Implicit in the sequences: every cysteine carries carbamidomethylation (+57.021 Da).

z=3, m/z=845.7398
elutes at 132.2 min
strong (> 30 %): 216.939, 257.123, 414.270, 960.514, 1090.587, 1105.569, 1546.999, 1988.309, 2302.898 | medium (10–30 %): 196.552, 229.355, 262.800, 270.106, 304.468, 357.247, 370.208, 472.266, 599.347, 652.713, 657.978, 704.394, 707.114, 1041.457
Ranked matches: {"AANLYSCHPDADFLDFVNAPIGK": 0.60}
Measured neutral mass: 2534.198 Da
Explained peaks: 257.123 = b3+, 370.208 = b4+, 414.270 = y4+, 599.347 = y6+, 960.514 = y9+

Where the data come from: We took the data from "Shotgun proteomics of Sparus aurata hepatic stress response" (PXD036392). Species sampled: Sparus aurata. Conditions of this sample: material: liver; trial: net handling; time: 45 days. Digestion was done with trypsin. Instrument: Q Exactive.